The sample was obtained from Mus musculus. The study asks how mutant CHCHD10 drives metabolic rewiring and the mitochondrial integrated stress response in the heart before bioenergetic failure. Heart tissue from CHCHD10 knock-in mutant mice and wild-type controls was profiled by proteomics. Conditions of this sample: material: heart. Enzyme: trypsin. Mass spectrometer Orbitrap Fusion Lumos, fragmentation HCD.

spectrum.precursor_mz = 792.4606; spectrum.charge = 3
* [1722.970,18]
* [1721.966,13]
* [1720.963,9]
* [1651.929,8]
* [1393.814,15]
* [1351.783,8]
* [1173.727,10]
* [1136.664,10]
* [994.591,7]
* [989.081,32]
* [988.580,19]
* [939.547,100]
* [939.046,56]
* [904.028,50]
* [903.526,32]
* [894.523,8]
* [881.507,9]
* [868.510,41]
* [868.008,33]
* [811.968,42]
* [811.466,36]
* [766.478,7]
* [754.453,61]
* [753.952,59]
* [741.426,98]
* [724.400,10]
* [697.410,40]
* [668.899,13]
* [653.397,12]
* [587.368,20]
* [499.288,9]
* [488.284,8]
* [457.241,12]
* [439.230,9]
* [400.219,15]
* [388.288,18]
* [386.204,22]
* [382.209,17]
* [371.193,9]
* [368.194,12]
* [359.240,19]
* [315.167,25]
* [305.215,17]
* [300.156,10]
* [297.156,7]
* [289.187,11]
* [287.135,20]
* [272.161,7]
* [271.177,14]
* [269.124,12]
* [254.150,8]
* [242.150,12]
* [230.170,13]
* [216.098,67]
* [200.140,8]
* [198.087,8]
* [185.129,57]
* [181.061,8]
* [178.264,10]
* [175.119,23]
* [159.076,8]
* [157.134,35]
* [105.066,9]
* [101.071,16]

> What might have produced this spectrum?
IASQVAALDLGYK[TMTpro]PGVEAIR
Confidence in the match: high

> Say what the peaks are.
imm Q at 101.07, a2 at 157.13, int AS at 159.08, y1 at 175.12, b2 at 185.13, int SQ-18 at 198.09, int SQ at 216.10, int VAA at 242.15, b3-18 at 254.15, int ASQ-18 at 269.12, y2-17 at 271.18, b3 at 272.16, int ASQ at 287.14, int SQV-18 at 297.16, int ALD at 300.16, intact tag at 305.22, int SQV at 315.17, y3 at 359.24, int AALD at 371.19, b4-18 at 382.21, int ASQV at 386.20, b4 at 400.22, y4 at 488.28, b5 at 499.29, y8(2+) at 587.37, int GYK[TMTpro] at 653.40, y9(2+) at 668.90, y10(2+) at 697.41, y7-17 at 724.40, y7 at 741.43, y11(2+) at 753.95, b8 at 754.45, int LGYK[TMTpro] at 766.48, y12(2+) at 811.47, y12(2+)+i at 811.97, y13(2+) at 868.01, y13(2+)+i at 868.51, y14-18(2+) at 894.52, y14(2+) at 903.53, y14(2+)+i at 904.03, y15(2+) at 939.05, y15(2+)+i at 939.55, y16(2+) at 988.58, y16(2+)+i at 989.08, y8 at 1173.73, y10 at 1393.81

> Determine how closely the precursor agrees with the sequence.
+2.3 ppm, based on a calculated m/z of 792.4588.

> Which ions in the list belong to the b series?
b2, b3, b4, b5 and b8.